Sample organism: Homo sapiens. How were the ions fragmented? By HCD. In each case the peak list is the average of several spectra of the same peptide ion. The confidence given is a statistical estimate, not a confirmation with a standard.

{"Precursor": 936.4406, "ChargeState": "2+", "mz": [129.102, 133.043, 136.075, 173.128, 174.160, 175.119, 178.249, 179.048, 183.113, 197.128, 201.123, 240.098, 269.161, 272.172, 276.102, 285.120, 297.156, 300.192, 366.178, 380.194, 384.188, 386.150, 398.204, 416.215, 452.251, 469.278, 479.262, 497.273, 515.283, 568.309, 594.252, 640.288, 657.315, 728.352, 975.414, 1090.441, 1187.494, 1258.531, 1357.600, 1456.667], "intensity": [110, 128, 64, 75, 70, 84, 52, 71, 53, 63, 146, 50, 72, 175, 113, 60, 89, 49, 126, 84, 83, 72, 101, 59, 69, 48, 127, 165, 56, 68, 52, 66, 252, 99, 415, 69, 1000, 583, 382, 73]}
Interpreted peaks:
  1187.494 y10
  1258.531 y11
  975.414 y8
  1357.600 y12
  657.315 y5
  272.172 y2
  497.273 b6-H2O
  201.123 int(SI)
  133.043 imm(C(cam))
  398.204 b5-H2O
  728.352 y6
  297.156 b4-H2O
  175.119 y1
  173.128 int(SI-CO)
  1456.667 y13
  386.150 int(PC(cam)Q)
  1090.441 y9
  640.288 y5-NH3
  416.215 b5
  515.283 b6
  183.113 int(SI-H2O)
  594.252 y10 2+
  300.192 int(TVV)
Matches:
1) GGSITVVAPDSC(cam)APC(cam)QPR (confidence 99%)
Theoretical neutral mass: 1870.8666 Da; Intensity explained: 76%; Bond coverage: 10 of 17; Protein match: Keratin, type II cuticular Hb5 (KRT85, P78386); Protein positions: 475-492; Species: Homo sapiens